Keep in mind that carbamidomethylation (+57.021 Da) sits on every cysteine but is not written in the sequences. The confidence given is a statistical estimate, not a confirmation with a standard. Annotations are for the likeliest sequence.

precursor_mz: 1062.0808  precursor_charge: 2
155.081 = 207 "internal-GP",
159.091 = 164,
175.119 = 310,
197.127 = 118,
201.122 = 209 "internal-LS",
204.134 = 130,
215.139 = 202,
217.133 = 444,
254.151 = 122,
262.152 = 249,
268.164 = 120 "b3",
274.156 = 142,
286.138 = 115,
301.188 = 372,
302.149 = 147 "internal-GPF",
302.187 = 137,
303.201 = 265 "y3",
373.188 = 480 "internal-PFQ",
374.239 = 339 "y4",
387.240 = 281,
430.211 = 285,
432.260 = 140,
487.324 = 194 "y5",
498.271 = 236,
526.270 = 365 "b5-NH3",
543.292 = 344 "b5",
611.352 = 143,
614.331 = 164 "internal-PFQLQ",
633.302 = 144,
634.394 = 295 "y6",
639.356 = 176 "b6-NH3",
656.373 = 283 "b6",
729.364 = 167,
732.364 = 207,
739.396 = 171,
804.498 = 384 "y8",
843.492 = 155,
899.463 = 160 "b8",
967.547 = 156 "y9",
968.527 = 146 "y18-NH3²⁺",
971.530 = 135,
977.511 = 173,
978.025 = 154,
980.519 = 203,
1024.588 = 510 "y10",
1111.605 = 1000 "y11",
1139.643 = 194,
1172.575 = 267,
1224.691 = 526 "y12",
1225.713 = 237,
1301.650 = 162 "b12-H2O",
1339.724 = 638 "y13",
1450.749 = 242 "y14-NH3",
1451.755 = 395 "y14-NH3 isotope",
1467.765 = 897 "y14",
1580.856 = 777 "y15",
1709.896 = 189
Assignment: LGPFQLQDLSGYGIFLAGVK
Estimated probability: 0.99
Modified residues: none
Share of listed intensity explained: 62%
Bond coverage: 13 of 19
Residues the ladder does not order: L1-P3, F4-Q5, G13-I14, G18-K20

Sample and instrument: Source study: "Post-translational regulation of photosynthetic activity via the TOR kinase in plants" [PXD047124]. Organism: Nicotiana benthamiana. Recorded for this sample: material: leaf; treatment: biotin labelling; time: 30 min; extract: streptavidin enrichment of biotinylated proteins. Proteins were proteolysed with trypsin. Run on Q Exactive, fragmented with HCD.